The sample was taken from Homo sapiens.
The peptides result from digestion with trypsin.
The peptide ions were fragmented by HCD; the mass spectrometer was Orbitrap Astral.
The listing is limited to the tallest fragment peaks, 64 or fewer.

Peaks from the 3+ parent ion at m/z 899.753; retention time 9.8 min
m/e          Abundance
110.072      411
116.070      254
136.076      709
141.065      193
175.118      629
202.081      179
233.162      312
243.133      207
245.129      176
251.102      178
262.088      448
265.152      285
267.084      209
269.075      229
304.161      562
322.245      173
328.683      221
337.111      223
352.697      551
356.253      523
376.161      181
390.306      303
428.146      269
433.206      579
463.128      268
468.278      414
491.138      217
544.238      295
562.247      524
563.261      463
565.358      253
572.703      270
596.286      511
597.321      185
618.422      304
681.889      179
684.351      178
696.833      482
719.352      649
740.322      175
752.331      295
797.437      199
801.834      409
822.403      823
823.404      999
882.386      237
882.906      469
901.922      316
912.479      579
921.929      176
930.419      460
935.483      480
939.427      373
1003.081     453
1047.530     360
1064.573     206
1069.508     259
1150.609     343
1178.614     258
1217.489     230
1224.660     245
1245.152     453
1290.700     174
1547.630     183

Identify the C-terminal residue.
Arginine, symbol R.

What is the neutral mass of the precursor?
From (m/z − 1.00728) × 3 we get 2696.237 Da.

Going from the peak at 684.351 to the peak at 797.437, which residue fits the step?
The match is leucine or isoleucine (L/I): gap 113.086, residue mass 113.084.

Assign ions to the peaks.
| m/z | ion |
|---|---|
| 175.118 | y1 |
| 304.161 | y2 |
| 433.206 | y3 |
| 562.247 | y4 |
| 822.403 | y6 |
| 935.483 | y7 |
| 468.278 | b1 |
| 597.321 | b2 |
| 684.351 | b3 |
| 797.437 | b4 |
| 912.479 | b5 |
| 544.238 | y4-H2O |
| 136.076 | immonium Y |

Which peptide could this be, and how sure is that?
(tmtpro)-YESLDYDNSENQLFLEEER
Conf.: very strong, 99%
Other contenders: none